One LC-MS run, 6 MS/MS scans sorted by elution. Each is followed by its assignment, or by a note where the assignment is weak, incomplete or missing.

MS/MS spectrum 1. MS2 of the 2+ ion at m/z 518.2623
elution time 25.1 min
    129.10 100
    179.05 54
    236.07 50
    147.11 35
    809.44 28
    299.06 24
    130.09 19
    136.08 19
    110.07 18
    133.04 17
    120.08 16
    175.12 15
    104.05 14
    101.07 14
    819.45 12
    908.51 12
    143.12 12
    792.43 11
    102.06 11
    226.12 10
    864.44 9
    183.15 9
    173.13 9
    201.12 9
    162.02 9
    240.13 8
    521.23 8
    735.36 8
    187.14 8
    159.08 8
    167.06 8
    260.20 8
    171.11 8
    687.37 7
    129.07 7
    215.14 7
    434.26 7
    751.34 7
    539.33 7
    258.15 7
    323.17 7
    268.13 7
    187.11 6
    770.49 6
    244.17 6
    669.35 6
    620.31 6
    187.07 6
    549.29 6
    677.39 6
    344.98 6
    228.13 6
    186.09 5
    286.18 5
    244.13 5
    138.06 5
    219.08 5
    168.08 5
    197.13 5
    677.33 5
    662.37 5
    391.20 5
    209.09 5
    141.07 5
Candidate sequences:
* KTNLETLGC(cam), probability 70%
Observed mass: 1034.510 Da
Ions assigned:
    129.10 100 (n/a)
    179.05 54 (y1)
    236.07 50 (y2)
    147.11 35 (n/a)
    809.44 28 (n/a)
    299.06 24 (n/a)
    130.09 19 (n/a)
    136.08 19 (n/a)
    110.07 18 (n/a)
    133.04 17 (imm(C(cam)))
    120.08 16 (n/a)
    175.12 15 (n/a)
    104.05 14 (n/a)
    101.07 14 (n/a)
    819.45 12 (n/a)
    908.51 12 (n/a)
    143.12 12 (n/a)
    792.43 11 (n/a)
    102.06 11 (imm(E))
    226.12 10 (n/a)
    864.44 9 (n/a)
    183.15 9 (n/a)
    173.13 9 (n/a)
    201.12 9 (n/a)
    162.02 9 (n/a)
    240.13 8 (n/a)
    521.23 8 (n/a)
    735.36 8 (n/a)
    187.14 8 (n/a)
    159.08 8 (n/a)
    167.06 8 (n/a)
    260.20 8 (n/a)
    171.11 8 (n/a)
    687.37 7 (b6)
    129.07 7 (n/a)
    215.14 7 (n/a)
    434.26 7 (n/a)
    751.34 7 (n/a)
    539.33 7 (n/a)
    258.15 7 (n/a)
    323.17 7 (n/a)
    268.13 7 (n/a)
    187.11 6 (n/a)
    770.49 6 (n/a)
    244.17 6 (n/a)
    669.35 6 (b6-H2O)
    620.31 6 (n/a)
    187.07 6 (n/a)
    549.29 6 (n/a)
    677.39 6 (n/a)
    344.98 6 (n/a)
    228.13 6 (n/a)
    186.09 5 (n/a)
    286.18 5 (n/a)
    244.13 5 (n/a)
    138.06 5 (n/a)
    219.08 5 (n/a)
    168.08 5 (n/a)
    197.13 5 (n/a)
    677.33 5 (n/a)
    662.37 5 (n/a)
    391.20 5 (n/a)
    209.09 5 (n/a)
    141.07 5 (n/a)

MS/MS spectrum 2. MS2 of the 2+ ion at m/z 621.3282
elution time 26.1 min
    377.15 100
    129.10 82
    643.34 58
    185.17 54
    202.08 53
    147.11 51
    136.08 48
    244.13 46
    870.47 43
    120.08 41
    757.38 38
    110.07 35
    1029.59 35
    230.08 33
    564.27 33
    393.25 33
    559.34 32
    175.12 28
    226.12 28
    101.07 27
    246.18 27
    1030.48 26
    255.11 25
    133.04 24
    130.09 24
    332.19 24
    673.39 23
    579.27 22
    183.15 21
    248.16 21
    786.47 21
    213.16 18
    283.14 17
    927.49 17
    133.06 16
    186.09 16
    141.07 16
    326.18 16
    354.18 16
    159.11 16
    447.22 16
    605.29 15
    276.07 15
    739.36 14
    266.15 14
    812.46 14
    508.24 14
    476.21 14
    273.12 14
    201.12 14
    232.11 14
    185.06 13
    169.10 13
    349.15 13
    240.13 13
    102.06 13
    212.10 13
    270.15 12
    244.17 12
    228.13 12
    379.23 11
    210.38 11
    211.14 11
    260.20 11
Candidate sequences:
* GGASVINPVN(deam)GQK, probability 99%
Mods: deamidation on N10
Molecular formula: C52H88N16O19
Bonds covered: 8 of 12
Source protein: Carbonic anhydrase (LOC116306277, A0A6P8IXM9)
Observed mass: 1240.642 Da
Residues whose order the peaks leave open: G1-A3, P8-V9, G11-Q12
Ions assigned:
    377.15 100 (n/a)
    129.10 82 (y1-H2O)
    643.34 58 (y6)
    185.17 54 (n/a)
    202.08 53 (n/a)
    147.11 51 (y1)
    136.08 48 (n/a)
    244.13 46 (n/a)
    870.47 43 (y8)
    120.08 41 (n/a)
    757.38 38 (y7)
    110.07 35 (n/a)
    1029.59 35 (n/a)
    230.08 33 (n/a)
    564.27 33 (n/a)
    393.25 33 (n/a)
    559.34 32 (n/a)
    175.12 28 (n/a)
    226.12 28 (n/a)
    101.07 27 (imm(Q))
    246.18 27 (n/a)
    1030.48 26 (n/a)
    255.11 25 (b4-H2O)
    133.04 24 (n/a)
    130.09 24 (y1-NH3)
    332.19 24 (y3)
    673.39 23 (n/a)
    579.27 22 (n/a)
    183.15 21 (n/a)
    248.16 21 (n/a)
    786.47 21 (n/a)
    213.16 18 (n/a)
    283.14 17 (n/a)
    927.49 17 (n/a)
    133.06 16 (n/a)
    186.09 16 (b3)
    141.07 16 (n/a)
    326.18 16 (n/a)
    354.18 16 (b5-H2O)
    159.11 16 (n/a)
    447.22 16 (y4)
    605.29 15 (n/a)
    276.07 15 (n/a)
    739.36 14 (n/a)
    266.15 14 (n/a)
    812.46 14 (n/a)
    508.24 14 (n/a)
    476.21 14 (n/a)
    273.12 14 (b4)
    201.12 14 (n/a)
    232.11 14 (n/a)
    185.06 13 (n/a)
    169.10 13 (n/a)
    349.15 13 (n/a)
    240.13 13 (n/a)
    102.06 13 (n/a)
    212.10 13 (n/a)
    270.15 12 (n/a)
    244.17 12 (n/a)
    228.13 12 (n/a)
    379.23 11 (n/a)
    210.38 11 (n/a)
    211.14 11 (n/a)
    260.20 11 (n/a)

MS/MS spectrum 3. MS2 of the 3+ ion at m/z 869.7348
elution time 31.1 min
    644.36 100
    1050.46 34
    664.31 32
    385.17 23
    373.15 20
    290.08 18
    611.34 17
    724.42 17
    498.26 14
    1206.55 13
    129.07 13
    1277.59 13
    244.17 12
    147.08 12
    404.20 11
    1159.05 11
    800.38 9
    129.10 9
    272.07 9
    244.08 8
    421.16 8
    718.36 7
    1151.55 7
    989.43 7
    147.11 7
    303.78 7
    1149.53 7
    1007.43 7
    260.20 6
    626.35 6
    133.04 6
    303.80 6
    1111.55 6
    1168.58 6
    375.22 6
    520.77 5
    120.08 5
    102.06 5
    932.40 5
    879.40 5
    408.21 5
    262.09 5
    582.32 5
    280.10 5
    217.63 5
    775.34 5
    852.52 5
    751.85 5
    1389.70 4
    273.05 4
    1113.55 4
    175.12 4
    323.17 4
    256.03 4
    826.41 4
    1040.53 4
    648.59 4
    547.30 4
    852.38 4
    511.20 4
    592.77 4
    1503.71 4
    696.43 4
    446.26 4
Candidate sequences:
* EC(cam)PAALHGNGPPQAGVGNSQPYC(cam)PK picked at isotope +1, probability 99%
Mods: carbamidomethylation on C2 and carbamidomethylation on C23
Molecular formula: C110H168N34O36S2
Bonds covered: 12 of 24
Source protein: Optineurin-like isoform X1 (LOC116301237, A0A6P8IH05)
Position in protein: 827-851
Observed mass: 2606.183 Da (M+1 peak)
Residues whose order the peaks leave open: E1-C2, P3-G10, P12-Q13, G17-N18, S19-Q20, P21-Y22
Ions assigned:
    644.36 100 (n/a)
    1050.46 34 (y9)
    664.31 32 (y5)
    385.17 23 (n/a)
    373.15 20 (n/a)
    290.08 18 (b2)
    611.34 17 (n/a)
    724.42 17 (n/a)
    498.26 14 (n/a)
    1206.55 13 (y11)
    129.07 13 (n/a)
    1277.59 13 (y12)
    244.17 12 (y2)
    147.08 12 (n/a)
    404.20 11 (y3)
    1159.05 11 (y23^2)
    800.38 9 (y15^2)
    129.10 9 (y1-H2O)
    272.07 9 (b2-H2O)
    244.08 8 (n/a)
    421.16 8 (internal PYC(cam))
    718.36 7 (n/a)
    1151.55 7 (n/a)
    989.43 7 (b10-H2O)
    147.11 7 (y1)
    303.78 7 (n/a)
    1149.53 7 (y10)
    1007.43 7 (b10)
    260.20 6 (n/a)
    626.35 6 (n/a)
    133.04 6 (imm(C(cam)))
    303.80 6 (n/a)
    1111.55 6 (n/a)
    1168.58 6 (n/a)
    375.22 6 (n/a)
    520.77 5 (n/a)
    120.08 5 (n/a)
    102.06 5 (a1)
    932.40 5 (b9-H2O)
    879.40 5 (y7)
    408.21 5 (n/a)
    262.09 5 (a2)
    582.32 5 (n/a)
    280.10 5 (n/a)
    217.63 5 (n/a)
    775.34 5 (y6-NH3)
    852.52 5 (n/a)
    751.85 5 (y14^2)
    1389.70 4 (n/a)
    273.05 4 (n/a)
    1113.55 4 (n/a)
    175.12 4 (n/a)
    323.17 4 (internal PPQ)
    256.03 4 (n/a)
    826.41 4 (n/a)
    1040.53 4 (n/a)
    648.59 4 (n/a)
    547.30 4 (internal PAALHG)
    852.38 4 (n/a)
    511.20 4 (b5-H2O)
    592.77 4 (b12-NH3^2)
    1503.71 4 (n/a)
    696.43 4 (n/a)
    446.26 4 (n/a)

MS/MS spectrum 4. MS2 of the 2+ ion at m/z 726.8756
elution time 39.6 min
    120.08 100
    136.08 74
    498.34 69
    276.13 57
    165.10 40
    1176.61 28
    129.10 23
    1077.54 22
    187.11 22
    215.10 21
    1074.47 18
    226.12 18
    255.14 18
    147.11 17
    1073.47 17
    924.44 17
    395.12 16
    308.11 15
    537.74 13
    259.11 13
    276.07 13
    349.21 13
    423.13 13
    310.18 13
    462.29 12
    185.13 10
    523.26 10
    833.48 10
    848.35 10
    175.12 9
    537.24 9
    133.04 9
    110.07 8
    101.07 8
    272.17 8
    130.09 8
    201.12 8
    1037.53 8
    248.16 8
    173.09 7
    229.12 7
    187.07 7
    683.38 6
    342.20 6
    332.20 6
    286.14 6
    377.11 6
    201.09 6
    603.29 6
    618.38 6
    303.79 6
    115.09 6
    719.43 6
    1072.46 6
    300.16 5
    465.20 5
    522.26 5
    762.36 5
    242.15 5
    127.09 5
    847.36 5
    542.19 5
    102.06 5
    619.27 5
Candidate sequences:
* FQVDENTGVITTK picked at isotope +1, probability 99%
Mods: none
Molecular formula: C63H102N16O23
Bonds covered: 9 of 12
Source protein: Protocadherin-like protein (LOC116305706, A0A6P8J133)
Position in protein: 1346-1358
Observed mass: 1451.737 Da (M+1 peak)
Residues whose order the peaks leave open: F1-Q2, D4-E5, G8-V9
Ions assigned:
    120.08 100 (imm(F))
    136.08 74 (n/a)
    498.34 69 (n/a)
    276.13 57 (b2)
    165.10 40 (n/a)
    1176.61 28 (y11)
    129.10 23 (y1-H2O)
    1077.54 22 (y10)
    187.11 22 (n/a)
    215.10 21 (n/a)
    1074.47 18 (n/a)
    226.12 18 (n/a)
    255.14 18 (n/a)
    147.11 17 (y1)
    1073.47 17 (n/a)
    924.44 17 (n/a)
    395.12 16 (n/a)
    308.11 15 (n/a)
    537.74 13 (n/a)
    259.11 13 (b2-NH3)
    276.07 13 (n/a)
    349.21 13 (y3)
    423.13 13 (n/a)
    310.18 13 (n/a)
    462.29 12 (y4)
    185.13 10 (n/a)
    523.26 10 (n/a)
    833.48 10 (y8)
    848.35 10 (n/a)
    175.12 9 (n/a)
    537.24 9 (n/a)
    133.04 9 (n/a)
    110.07 8 (n/a)
    101.07 8 (imm(Q))
    272.17 8 (n/a)
    130.09 8 (y1-NH3)
    201.12 8 (n/a)
    1037.53 8 (n/a)
    248.16 8 (y2)
    173.09 7 (n/a)
    229.12 7 (n/a)
    187.07 7 (n/a)
    683.38 6 (n/a)
    342.20 6 (n/a)
    332.20 6 (n/a)
    286.14 6 (n/a)
    377.11 6 (n/a)
    201.09 6 (n/a)
    603.29 6 (n/a)
    618.38 6 (y6)
    303.79 6 (n/a)
    115.09 6 (n/a)
    719.43 6 (y7)
    1072.46 6 (n/a)
    300.16 5 (n/a)
    465.20 5 (n/a)
    522.26 5 (n/a)
    762.36 5 (n/a)
    242.15 5 (n/a)
    127.09 5 (n/a)
    847.36 5 (n/a)
    542.19 5 (n/a)
    102.06 5 (imm(E))
    619.27 5 (b5)

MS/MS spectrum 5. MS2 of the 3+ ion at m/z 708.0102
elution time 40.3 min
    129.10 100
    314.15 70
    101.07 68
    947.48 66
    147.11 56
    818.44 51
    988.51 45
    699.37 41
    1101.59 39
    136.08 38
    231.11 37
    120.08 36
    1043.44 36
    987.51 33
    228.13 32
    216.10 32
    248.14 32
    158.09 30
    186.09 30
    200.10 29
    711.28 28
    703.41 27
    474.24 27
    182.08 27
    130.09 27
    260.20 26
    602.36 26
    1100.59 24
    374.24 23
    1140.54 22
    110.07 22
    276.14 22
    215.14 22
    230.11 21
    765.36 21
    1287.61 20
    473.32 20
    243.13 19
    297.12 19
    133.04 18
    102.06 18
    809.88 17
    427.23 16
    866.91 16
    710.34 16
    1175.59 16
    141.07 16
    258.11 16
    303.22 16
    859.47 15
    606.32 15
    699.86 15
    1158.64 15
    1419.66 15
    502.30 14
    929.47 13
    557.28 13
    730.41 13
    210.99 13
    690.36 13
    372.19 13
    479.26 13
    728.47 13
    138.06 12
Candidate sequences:
* QFLNAQEDDIEDTEAVRK picked at isotope +1, probability 99%
Mods: none
Molecular formula: C89H141N25O35
Bonds covered: 12 of 17
Source protein: Serrate RNA effector molecule homolog isoform X1 (LOC116292141, A0A6P8HFQ9)
Position in protein: 158-175
Observed mass: 2121.009 Da (M+1 peak)
Residues whose order the peaks leave open: Q1-F2, A5-Q6, E7-D8, D9-I10, A15-V16
Ions assigned:
    129.10 100 (y1-H2O)
    314.15 70 (internal NAQ)
    101.07 68 (a1)
    947.48 66 (y8)
    147.11 56 (y1)
    818.44 51 (y7)
    988.51 45 (n/a)
    699.37 41 (n/a)
    1101.59 39 (n/a)
    136.08 38 (n/a)
    231.11 37 (n/a)
    120.08 36 (imm(F))
    1043.44 36 (b9-H2O)
    987.51 33 (n/a)
    228.13 32 (n/a)
    216.10 32 (n/a)
    248.14 32 (a2)
    158.09 30 (n/a)
    186.09 30 (n/a)
    200.10 29 (n/a)
    711.28 28 (n/a)
    703.41 27 (y6)
    474.24 27 (y8^2)
    182.08 27 (n/a)
    130.09 27 (y1-NH3)
    260.20 26 (n/a)
    602.36 26 (y5)
    1100.59 24 (n/a)
    374.24 23 (n/a)
    1140.54 22 (n/a)
    110.07 22 (n/a)
    276.14 22 (b2)
    215.14 22 (n/a)
    230.11 21 (n/a)
    765.36 21 (y13-H2O^2)
    1287.61 20 (n/a)
    473.32 20 (y4)
    243.13 19 (n/a)
    297.12 19 (n/a)
    133.04 18 (n/a)
    102.06 18 (imm(E))
    809.88 17 (y14^2)
    427.23 16 (internal LNAQ)
    866.91 16 (y15^2)
    710.34 16 (y12^2)
    1175.59 16 (y10)
    141.07 16 (n/a)
    258.11 16 (n/a)
    303.22 16 (y2)
    859.47 15 (n/a)
    606.32 15 (n/a)
    699.86 15 (n/a)
    1158.64 15 (n/a)
    1419.66 15 (y12)
    502.30 14 (n/a)
    929.47 13 (y8-H2O)
    557.28 13 (b5-NH3)
    730.41 13 (n/a)
    210.99 13 (n/a)
    690.36 13 (n/a)
    372.19 13 (b3-NH3)
    479.26 13 (n/a)
    728.47 13 (n/a)
    138.06 12 (n/a)

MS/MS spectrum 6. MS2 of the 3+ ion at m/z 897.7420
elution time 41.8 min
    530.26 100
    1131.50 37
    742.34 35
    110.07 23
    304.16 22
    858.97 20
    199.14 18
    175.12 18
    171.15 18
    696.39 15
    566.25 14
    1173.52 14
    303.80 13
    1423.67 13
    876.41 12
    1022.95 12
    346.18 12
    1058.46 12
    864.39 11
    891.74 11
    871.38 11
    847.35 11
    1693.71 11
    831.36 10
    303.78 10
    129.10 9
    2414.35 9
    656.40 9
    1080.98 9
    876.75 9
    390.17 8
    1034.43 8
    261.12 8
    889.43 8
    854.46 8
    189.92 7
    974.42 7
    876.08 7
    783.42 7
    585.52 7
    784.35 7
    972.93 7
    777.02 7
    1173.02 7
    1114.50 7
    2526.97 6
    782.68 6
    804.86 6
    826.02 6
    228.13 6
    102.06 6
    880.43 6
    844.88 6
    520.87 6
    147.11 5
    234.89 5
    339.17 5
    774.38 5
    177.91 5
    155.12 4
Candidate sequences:
* VVM(ox)TQ(deam)ATHLYFDHPYEPDPEER, probability 75%
* VVM(ox)TQATHLYFDHPYEPDPEER picked at isotope +1, probability 15%
Observed mass: 2690.204 Da
Ions assigned, assuming the first:
    530.26 100 (y4)
    1131.50 37 (y9)
    742.34 35 (y6)
    110.07 23 (imm(H))
    304.16 22 (y2)
    858.97 20 (n/a)
    199.14 18 (b2)
    175.12 18 (y1)
    171.15 18 (a2)
    696.39 15 (n/a)
    566.25 14 (y9^2)
    1173.52 14 (y19^2)
    303.80 13 (n/a)
    1423.67 13 (b12)
    876.41 12 (prec-CH4SO^3)
    1022.95 12 (y16^2)
    346.18 12 (b3)
    1058.46 12 (y17^2)
    864.39 11 (n/a)
    891.74 11 (prec-H2O^3)
    871.38 11 (y7)
    847.35 11 (y13^2)
    1693.71 11 (y13)
    831.36 10 (n/a)
    303.78 10 (n/a)
    129.10 9 (n/a)
    2414.35 9 (n/a)
    656.40 9 (n/a)
    1080.98 9 (n/a)
    876.75 9 (n/a)
    390.17 8 (internal PYE)
    1034.43 8 (y8)
    261.12 8 (internal PY)
    889.43 8 (n/a)
    854.46 8 (n/a)
    189.92 7 (n/a)
    974.42 7 (n/a)
    876.08 7 (n/a)
    783.42 7 (n/a)
    585.52 7 (n/a)
    784.35 7 (n/a)
    972.93 7 (n/a)
    777.02 7 (n/a)
    1173.02 7 (n/a)
    1114.50 7 (n/a)
    2526.97 6 (n/a)
    782.68 6 (y19^3)
    804.86 6 (n/a)
    826.02 6 (n/a)
    228.13 6 (n/a)
    102.06 6 (imm(E))
    880.43 6 (n/a)
    844.88 6 (n/a)
    520.87 6 (n/a)
    147.11 5 (n/a)
    234.89 5 (n/a)
    339.17 5 (n/a)
    774.38 5 (n/a)
    177.91 5 (n/a)
    155.12 4 (n/a)

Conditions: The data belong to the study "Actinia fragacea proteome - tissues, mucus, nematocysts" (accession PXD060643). Organism of origin: Actinia fragacea. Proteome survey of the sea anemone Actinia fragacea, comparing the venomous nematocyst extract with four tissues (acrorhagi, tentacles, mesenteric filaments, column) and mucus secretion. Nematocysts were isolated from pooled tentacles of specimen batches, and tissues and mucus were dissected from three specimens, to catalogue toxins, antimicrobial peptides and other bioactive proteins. SDT lysis with sonication (tissues homogenised), FASP with trypsin digestion, C18 desalting; nano-LC-MS/MS on PepMap C18 column, Q Exactive HF, positive mode, data-dependent top-15 acquisition. The sample: extract: SDT buffer protein extract, trypsin digest. The enzyme used for digestion was trypsin. Fragmentation: HCD; instrument: Q Exactive HF.